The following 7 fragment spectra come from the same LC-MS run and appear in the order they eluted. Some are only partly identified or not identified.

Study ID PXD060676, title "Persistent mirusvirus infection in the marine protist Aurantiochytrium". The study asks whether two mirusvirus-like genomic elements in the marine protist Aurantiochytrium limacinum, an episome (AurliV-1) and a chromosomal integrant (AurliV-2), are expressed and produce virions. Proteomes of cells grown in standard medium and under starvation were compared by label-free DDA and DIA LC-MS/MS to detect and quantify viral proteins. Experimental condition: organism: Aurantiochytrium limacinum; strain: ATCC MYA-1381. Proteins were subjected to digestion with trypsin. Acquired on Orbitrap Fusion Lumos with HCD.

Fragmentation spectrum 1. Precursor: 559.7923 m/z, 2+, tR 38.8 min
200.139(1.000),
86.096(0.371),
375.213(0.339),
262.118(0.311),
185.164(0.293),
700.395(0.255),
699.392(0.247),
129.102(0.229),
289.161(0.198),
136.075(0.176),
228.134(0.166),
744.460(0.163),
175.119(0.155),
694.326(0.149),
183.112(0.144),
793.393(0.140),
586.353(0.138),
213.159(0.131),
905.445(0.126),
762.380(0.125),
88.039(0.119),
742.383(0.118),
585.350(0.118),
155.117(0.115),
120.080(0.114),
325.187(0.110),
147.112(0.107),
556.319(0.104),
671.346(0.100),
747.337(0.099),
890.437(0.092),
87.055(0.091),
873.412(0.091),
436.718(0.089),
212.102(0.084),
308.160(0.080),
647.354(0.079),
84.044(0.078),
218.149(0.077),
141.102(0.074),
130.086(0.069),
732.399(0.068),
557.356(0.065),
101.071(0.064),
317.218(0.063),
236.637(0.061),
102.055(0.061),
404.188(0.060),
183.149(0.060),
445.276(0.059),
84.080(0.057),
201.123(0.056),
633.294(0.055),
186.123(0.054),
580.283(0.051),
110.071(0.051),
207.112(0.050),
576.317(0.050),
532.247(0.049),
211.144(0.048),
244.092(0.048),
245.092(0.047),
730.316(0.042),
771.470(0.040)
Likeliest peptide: NIQDAMQVAK as its M+1 isotope
Match probability: 0.90
Peak identities:
200.139(1.000) a2,
86.096(0.371) L/I immonium,
375.213(0.339) ?,
262.118(0.311) ?,
185.164(0.293) ?,
700.395(0.255) ?,
699.392(0.247) ?,
129.102(0.229) y1-H2O,
289.161(0.198) ?,
136.075(0.176) ?,
228.134(0.166) b2,
744.460(0.163) ?,
175.119(0.155) ?,
694.326(0.149) ?,
183.112(0.144) ?,
793.393(0.140) ?,
586.353(0.138) ?,
213.159(0.131) ?,
905.445(0.126) ?,
762.380(0.125) y7,
88.039(0.119) D immonium,
742.383(0.118) ?,
585.350(0.118) ?,
155.117(0.115) ?,
120.080(0.114) ?,
325.187(0.110) ?,
147.112(0.107) y1,
556.319(0.104) ?,
671.346(0.100) ?,
747.337(0.099) ?,
890.437(0.092) y8,
87.055(0.091) a1,
873.412(0.091) y8-NH3,
436.718(0.089) y8-H2O++,
212.102(0.084) ?,
308.160(0.080) ?,
647.354(0.079) y6,
84.044(0.078) Q-NH3 immonium,
218.149(0.077) y2,
141.102(0.074) ?,
130.086(0.069) y1-NH3,
732.399(0.068) ?,
557.356(0.065) ?,
101.071(0.064) Q immonium,
317.218(0.063) y3,
236.637(0.061) ?,
102.055(0.061) ?,
404.188(0.060) ?,
183.149(0.060) ?,
445.276(0.059) y4,
84.080(0.057) K-NH3 immonium,
201.123(0.056) y2-NH3,
633.294(0.055) ?,
186.123(0.054) ?,
580.283(0.051) ?,
110.071(0.051) ?,
207.112(0.050) ?,
576.317(0.050) y5,
532.247(0.049) ?,
211.144(0.048) ?,
244.092(0.048) ?,
245.092(0.047) ?,
730.316(0.042) ?,
771.470(0.040) ?

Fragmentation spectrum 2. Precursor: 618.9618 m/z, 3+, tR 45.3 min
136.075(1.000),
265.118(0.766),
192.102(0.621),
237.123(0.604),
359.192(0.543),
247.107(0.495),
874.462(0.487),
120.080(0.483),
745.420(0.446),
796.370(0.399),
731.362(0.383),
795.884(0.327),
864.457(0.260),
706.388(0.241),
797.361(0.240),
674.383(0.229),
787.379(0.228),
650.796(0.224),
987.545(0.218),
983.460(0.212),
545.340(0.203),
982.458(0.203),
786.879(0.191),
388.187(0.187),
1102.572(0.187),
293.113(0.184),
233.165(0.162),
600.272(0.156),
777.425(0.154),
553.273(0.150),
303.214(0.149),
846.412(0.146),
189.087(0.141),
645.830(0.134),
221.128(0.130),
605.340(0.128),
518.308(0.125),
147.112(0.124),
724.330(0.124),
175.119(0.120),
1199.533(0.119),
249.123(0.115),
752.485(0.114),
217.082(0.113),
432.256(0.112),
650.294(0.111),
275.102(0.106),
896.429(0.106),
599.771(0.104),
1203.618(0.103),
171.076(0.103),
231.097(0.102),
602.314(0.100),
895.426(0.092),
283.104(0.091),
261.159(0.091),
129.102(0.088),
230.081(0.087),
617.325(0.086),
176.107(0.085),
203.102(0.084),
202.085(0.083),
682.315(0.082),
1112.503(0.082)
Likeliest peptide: EYLFTSESVNEGHPDK as its M+3 isotope
Match probability: 0.90
Peak identities:
136.075(1.000) Y immonium,
265.118(0.766) a2,
192.102(0.621) ?,
237.123(0.604) ?,
359.192(0.543) y3,
247.107(0.495) ?,
874.462(0.487) ?,
120.080(0.483) F immonium,
745.420(0.446) ?,
796.370(0.399) ?,
731.362(0.383) ?,
795.884(0.327) ?,
864.457(0.260) ?,
706.388(0.241) ?,
797.361(0.240) ?,
674.383(0.229) ?,
787.379(0.228) ?,
650.796(0.224) y12++ M+1,
987.545(0.218) ?,
983.460(0.212) y9 M+1,
545.340(0.203) ?,
982.458(0.203) y9,
786.879(0.191) ?,
388.187(0.187) b3-H2O,
1102.572(0.187) ?,
293.113(0.184) b2,
233.165(0.162) ?,
600.272(0.156) y11++ M+1,
777.425(0.154) ?,
553.273(0.150) ?,
303.214(0.149) ?,
846.412(0.146) ?,
189.087(0.141) ?,
645.830(0.134) ?,
221.128(0.130) ?,
605.340(0.128) ?,
518.308(0.125) ?,
147.112(0.124) y1,
724.330(0.124) ?,
175.119(0.120) ?,
1199.533(0.119) ?,
249.123(0.115) ?,
752.485(0.114) ?,
217.082(0.113) ?,
432.256(0.112) ?,
650.294(0.111) y12++,
275.102(0.106) b2-H2O,
896.429(0.106) y8 M+1,
599.771(0.104) y11++,
1203.618(0.103) ?,
171.076(0.103) ?,
231.097(0.102) ?,
602.314(0.100) ?,
895.426(0.092) y8,
283.104(0.091) ?,
261.159(0.091) ?,
129.102(0.088) y1-H2O,
230.081(0.087) ?,
617.325(0.086) ?,
176.107(0.085) ?,
203.102(0.084) ?,
202.085(0.083) ?,
682.315(0.082) y6,
1112.503(0.082) ?

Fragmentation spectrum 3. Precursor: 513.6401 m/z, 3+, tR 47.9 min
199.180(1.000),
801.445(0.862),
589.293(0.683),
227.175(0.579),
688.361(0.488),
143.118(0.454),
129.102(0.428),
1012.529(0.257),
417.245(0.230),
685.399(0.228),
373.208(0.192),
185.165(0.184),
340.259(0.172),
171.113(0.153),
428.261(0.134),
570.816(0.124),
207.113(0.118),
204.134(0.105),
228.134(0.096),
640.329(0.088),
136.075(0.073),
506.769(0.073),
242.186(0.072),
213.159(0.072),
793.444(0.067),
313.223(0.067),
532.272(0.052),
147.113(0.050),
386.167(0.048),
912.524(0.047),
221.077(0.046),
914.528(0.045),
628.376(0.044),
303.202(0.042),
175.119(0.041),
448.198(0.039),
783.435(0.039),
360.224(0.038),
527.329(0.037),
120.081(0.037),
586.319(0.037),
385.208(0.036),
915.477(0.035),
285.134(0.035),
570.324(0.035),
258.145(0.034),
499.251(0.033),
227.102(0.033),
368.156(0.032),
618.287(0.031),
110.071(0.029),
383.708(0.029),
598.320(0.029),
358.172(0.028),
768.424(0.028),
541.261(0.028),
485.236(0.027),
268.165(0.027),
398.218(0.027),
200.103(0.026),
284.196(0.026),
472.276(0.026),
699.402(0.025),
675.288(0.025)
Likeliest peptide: AVILKPSELNVPEK as its M+2 isotope
Match probability: 0.99
Peak identities:
199.180(1.000) ?,
801.445(0.862) ?,
589.293(0.683) ?,
227.175(0.579) ?,
688.361(0.488) ?,
143.118(0.454) a2,
129.102(0.428) y1-H2O,
1012.529(0.257) y9,
417.245(0.230) ?,
685.399(0.228) ?,
373.208(0.192) y3,
185.165(0.184) ?,
340.259(0.172) ?,
171.113(0.153) b2,
428.261(0.134) ?,
570.816(0.124) y10++,
207.113(0.118) ?,
204.134(0.105) ?,
228.134(0.096) ?,
640.329(0.088) ?,
136.075(0.073) ?,
506.769(0.073) y9++,
242.186(0.072) ?,
213.159(0.072) ?,
793.444(0.067) ?,
313.223(0.067) ?,
532.272(0.052) ?,
147.113(0.050) y1,
386.167(0.048) ?,
912.524(0.047) ?,
221.077(0.046) ?,
914.528(0.045) ?,
628.376(0.044) ?,
303.202(0.042) b6-NH3++,
175.119(0.041) ?,
448.198(0.039) ?,
783.435(0.039) ?,
360.224(0.038) ?,
527.329(0.037) ?,
120.081(0.037) ?,
586.319(0.037) y5,
385.208(0.036) ?,
915.477(0.035) y8,
285.134(0.035) ?,
570.324(0.035) ?,
258.145(0.034) y2-H2O,
499.251(0.033) ?,
227.102(0.033) ?,
368.156(0.032) ?,
618.287(0.031) ?,
110.071(0.029) ?,
383.708(0.029) ?,
598.320(0.029) ?,
358.172(0.028) ?,
768.424(0.028) ?,
541.261(0.028) ?,
485.236(0.027) ?,
268.165(0.027) ?,
398.218(0.027) ?,
200.103(0.026) ?,
284.196(0.026) b3,
472.276(0.026) y4,
699.402(0.025) y6,
675.288(0.025) ?

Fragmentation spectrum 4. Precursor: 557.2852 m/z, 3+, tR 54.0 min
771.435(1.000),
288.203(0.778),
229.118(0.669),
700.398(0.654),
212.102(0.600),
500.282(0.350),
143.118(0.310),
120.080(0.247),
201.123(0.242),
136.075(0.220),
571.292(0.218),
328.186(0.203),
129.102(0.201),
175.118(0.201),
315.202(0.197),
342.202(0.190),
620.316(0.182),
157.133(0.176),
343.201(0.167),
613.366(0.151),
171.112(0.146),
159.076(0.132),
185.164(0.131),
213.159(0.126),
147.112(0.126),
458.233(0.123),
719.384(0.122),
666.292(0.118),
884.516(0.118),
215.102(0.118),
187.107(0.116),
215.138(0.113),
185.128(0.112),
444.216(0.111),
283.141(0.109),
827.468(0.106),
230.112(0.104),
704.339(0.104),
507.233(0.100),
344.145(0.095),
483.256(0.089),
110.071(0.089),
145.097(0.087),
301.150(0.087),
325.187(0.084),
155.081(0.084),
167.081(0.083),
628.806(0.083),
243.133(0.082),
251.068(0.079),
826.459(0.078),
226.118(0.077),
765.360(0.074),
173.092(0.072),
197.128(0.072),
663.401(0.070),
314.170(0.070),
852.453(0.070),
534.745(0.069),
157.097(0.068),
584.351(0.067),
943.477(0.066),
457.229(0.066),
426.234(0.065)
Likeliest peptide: GLELDPTSHVLMSNR as its M+1 isotope
Match probability: 0.90
Peak identities:
771.435(1.000) ?,
288.203(0.778) ?,
229.118(0.669) ?,
700.398(0.654) ?,
212.102(0.600) ?,
500.282(0.350) ?,
143.118(0.310) a2,
120.080(0.247) ?,
201.123(0.242) ?,
136.075(0.220) ?,
571.292(0.218) y10++,
328.186(0.203) ?,
129.102(0.201) ?,
175.118(0.201) y1,
315.202(0.197) ?,
342.202(0.190) ?,
620.316(0.182) y5,
157.133(0.176) ?,
343.201(0.167) ?,
613.366(0.151) ?,
171.112(0.146) b2,
159.076(0.132) ?,
185.164(0.131) ?,
213.159(0.126) ?,
147.112(0.126) ?,
458.233(0.123) ?,
719.384(0.122) y6,
666.292(0.118) ?,
884.516(0.118) ?,
215.102(0.118) ?,
187.107(0.116) ?,
215.138(0.113) ?,
185.128(0.112) ?,
444.216(0.111) ?,
283.141(0.109) ?,
827.468(0.106) ?,
230.112(0.104) ?,
704.339(0.104) ?,
507.233(0.100) y4,
344.145(0.095) ?,
483.256(0.089) ?,
110.071(0.089) H immonium,
145.097(0.087) ?,
301.150(0.087) ?,
325.187(0.084) ?,
155.081(0.084) ?,
167.081(0.083) ?,
628.806(0.083) y11++,
243.133(0.082) ?,
251.068(0.079) ?,
826.459(0.078) ?,
226.118(0.077) ?,
765.360(0.074) ?,
173.092(0.072) ?,
197.128(0.072) ?,
663.401(0.070) ?,
314.170(0.070) ?,
852.453(0.070) ?,
534.745(0.069) ?,
157.097(0.068) ?,
584.351(0.067) ?,
943.477(0.066) y8,
457.229(0.066) ?,
426.234(0.065) ?

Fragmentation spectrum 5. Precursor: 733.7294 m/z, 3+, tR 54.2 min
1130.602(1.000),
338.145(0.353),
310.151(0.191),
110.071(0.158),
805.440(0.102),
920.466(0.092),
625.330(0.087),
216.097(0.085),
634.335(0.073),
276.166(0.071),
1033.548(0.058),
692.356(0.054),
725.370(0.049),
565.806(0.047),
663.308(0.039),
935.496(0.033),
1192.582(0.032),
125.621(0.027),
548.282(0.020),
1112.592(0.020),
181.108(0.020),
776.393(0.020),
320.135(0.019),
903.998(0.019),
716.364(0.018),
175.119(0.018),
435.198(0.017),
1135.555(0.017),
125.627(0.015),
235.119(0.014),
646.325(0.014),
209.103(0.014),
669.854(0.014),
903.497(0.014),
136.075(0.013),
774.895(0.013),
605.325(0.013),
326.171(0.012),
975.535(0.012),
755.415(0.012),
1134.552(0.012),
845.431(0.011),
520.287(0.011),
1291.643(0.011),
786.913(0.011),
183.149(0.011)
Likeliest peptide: TNIPSIYAGGDVIKGPM[+15.9949]LAHK as its M+1 isotope
Match probability: 0.40
Runners-up: other [0.60]
Peak identities:
1130.602(1.000) ?,
338.145(0.353) ?,
310.151(0.191) ?,
110.071(0.158) H immonium,
805.440(0.102) ?,
920.466(0.092) ?,
625.330(0.087) ?,
216.097(0.085) b2,
634.335(0.073) ?,
276.166(0.071) ?,
1033.548(0.058) ?,
692.356(0.054) ?,
725.370(0.049) ?,
565.806(0.047) ?,
663.308(0.039) ?,
935.496(0.033) y18++,
1192.582(0.032) ?,
125.621(0.027) ?,
548.282(0.020) ?,
1112.592(0.020) ?,
181.108(0.020) ?,
776.393(0.020) ?,
320.135(0.019) ?,
903.998(0.019) y18-CH4SO++ M+1,
716.364(0.018) ?,
175.119(0.018) ?,
435.198(0.017) ?,
1135.555(0.017) ?,
125.627(0.015) ?,
235.119(0.014) ?,
646.325(0.014) ?,
209.103(0.014) ?,
669.854(0.014) y13++,
903.497(0.014) y18-CH4SO++,
136.075(0.013) Y immonium,
774.895(0.013) ?,
605.325(0.013) ?,
326.171(0.012) ?,
975.535(0.012) ?,
755.415(0.012) ?,
1134.552(0.012) ?,
845.431(0.011) ?,
520.287(0.011) ?,
1291.643(0.011) ?,
786.913(0.011) y15++,
183.149(0.011) ?

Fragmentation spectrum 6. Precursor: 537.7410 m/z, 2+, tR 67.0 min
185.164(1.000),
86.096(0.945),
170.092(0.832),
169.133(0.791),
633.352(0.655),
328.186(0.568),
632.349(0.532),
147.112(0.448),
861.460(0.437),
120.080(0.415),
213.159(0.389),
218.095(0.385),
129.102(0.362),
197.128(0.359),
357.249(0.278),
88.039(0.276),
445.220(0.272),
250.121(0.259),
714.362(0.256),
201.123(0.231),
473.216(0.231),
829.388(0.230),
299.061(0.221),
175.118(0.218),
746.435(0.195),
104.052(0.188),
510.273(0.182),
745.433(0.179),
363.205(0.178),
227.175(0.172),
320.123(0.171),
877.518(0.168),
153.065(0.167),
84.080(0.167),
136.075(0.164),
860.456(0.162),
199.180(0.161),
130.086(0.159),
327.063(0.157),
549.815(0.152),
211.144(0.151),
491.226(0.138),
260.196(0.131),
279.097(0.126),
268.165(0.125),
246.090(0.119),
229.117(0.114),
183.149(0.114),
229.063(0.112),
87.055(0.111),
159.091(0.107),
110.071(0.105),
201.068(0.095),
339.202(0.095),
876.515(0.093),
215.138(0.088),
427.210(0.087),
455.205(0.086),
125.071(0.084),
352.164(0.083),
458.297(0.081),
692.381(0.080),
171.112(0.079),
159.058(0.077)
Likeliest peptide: NMDGFFLCK
Match probability: 0.99
Peak identities:
185.164(1.000) ?,
86.096(0.945) L/I immonium,
170.092(0.832) ?,
169.133(0.791) ?,
633.352(0.655) ?,
328.186(0.568) ?,
632.349(0.532) ?,
147.112(0.448) y1,
861.460(0.437) ?,
120.080(0.415) F immonium,
213.159(0.389) ?,
218.095(0.385) a2,
129.102(0.362) y1-H2O,
197.128(0.359) ?,
357.249(0.278) ?,
88.039(0.276) D immonium,
445.220(0.272) ?,
250.121(0.259) y2,
714.362(0.256) y6,
201.123(0.231) ?,
473.216(0.231) ?,
829.388(0.230) y7,
299.061(0.221) ?,
175.118(0.218) ?,
746.435(0.195) ?,
104.052(0.188) M immonium,
510.273(0.182) y4,
745.433(0.179) ?,
363.205(0.178) y3,
227.175(0.172) ?,
320.123(0.171) DGF internal,
877.518(0.168) ?,
153.065(0.167) ?,
84.080(0.167) K-NH3 immonium,
136.075(0.164) ?,
860.456(0.162) ?,
199.180(0.161) ?,
130.086(0.159) y1-NH3,
327.063(0.157) ?,
549.815(0.152) ?,
211.144(0.151) ?,
491.226(0.138) ?,
260.196(0.131) ?,
279.097(0.126) ?,
268.165(0.125) ?,
246.090(0.119) b2,
229.117(0.114) ?,
183.149(0.114) ?,
229.063(0.112) b2-NH3,
87.055(0.111) a1,
159.091(0.107) ?,
110.071(0.105) ?,
201.068(0.095) ?,
339.202(0.095) ?,
876.515(0.093) ?,
215.138(0.088) ?,
427.210(0.087) ?,
455.205(0.086) ?,
125.071(0.084) ?,
352.164(0.083) GFF internal,
458.297(0.081) ?,
692.381(0.080) ?,
171.112(0.079) ?,
159.058(0.077) ?

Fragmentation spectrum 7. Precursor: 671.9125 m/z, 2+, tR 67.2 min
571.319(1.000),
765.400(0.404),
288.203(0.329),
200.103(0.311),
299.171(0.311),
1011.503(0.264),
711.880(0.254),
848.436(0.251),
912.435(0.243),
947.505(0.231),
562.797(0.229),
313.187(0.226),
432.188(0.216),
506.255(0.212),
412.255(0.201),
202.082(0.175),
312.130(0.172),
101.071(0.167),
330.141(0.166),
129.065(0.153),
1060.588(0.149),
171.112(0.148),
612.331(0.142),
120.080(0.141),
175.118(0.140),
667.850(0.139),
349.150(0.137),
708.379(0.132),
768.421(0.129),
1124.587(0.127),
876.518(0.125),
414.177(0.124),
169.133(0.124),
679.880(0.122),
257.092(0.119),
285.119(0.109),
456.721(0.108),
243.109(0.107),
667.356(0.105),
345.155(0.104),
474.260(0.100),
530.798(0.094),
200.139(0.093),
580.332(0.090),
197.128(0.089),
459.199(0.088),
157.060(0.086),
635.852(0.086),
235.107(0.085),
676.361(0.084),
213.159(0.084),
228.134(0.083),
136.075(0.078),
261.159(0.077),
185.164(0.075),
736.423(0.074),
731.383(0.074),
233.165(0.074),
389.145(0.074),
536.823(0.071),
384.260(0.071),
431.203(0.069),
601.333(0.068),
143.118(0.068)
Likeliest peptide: AVVPVAALYTPLK as its M+1 isotope
Match probability: 0.50
Runners-up: NLAILLRARM[+15.9949]R [0.05]; other [0.45]
The evidence is split between these peptides.
Peak identities for the first candidate:
571.319(1.000) ?,
765.400(0.404) ?,
288.203(0.329) ?,
200.103(0.311) ?,
299.171(0.311) ?,
1011.503(0.264) ?,
711.880(0.254) ?,
848.436(0.251) ?,
912.435(0.243) ?,
947.505(0.231) ?,
562.797(0.229) ?,
313.187(0.226) ?,
432.188(0.216) ?,
506.255(0.212) ?,
412.255(0.201) ?,
202.082(0.175) ?,
312.130(0.172) ?,
101.071(0.167) ?,
330.141(0.166) ?,
129.065(0.153) ?,
1060.588(0.149) ?,
171.112(0.148) b2,
612.331(0.142) ?,
120.080(0.141) ?,
175.118(0.140) ?,
667.850(0.139) ?,
349.150(0.137) ?,
708.379(0.132) ?,
768.421(0.129) ?,
1124.587(0.127) ?,
876.518(0.125) y8,
414.177(0.124) ?,
169.133(0.124) ?,
679.880(0.122) ?,
257.092(0.119) ?,
285.119(0.109) ?,
456.721(0.108) ?,
243.109(0.107) ?,
667.356(0.105) ?,
345.155(0.104) ?,
474.260(0.100) ?,
530.798(0.094) ?,
200.139(0.093) ?,
580.332(0.090) ?,
197.128(0.089) ?,
459.199(0.088) ?,
157.060(0.086) ?,
635.852(0.086) ?,
235.107(0.085) ?,
676.361(0.084) ?,
213.159(0.084) ?,
228.134(0.083) ?,
136.075(0.078) Y immonium,
261.159(0.077) ?,
185.164(0.075) ?,
736.423(0.074) ?,
731.383(0.074) ?,
233.165(0.074) ?,
389.145(0.074) ?,
536.823(0.071) y10++,
384.260(0.071) ?,
431.203(0.069) ?,
601.333(0.068) ?,
143.118(0.068) a2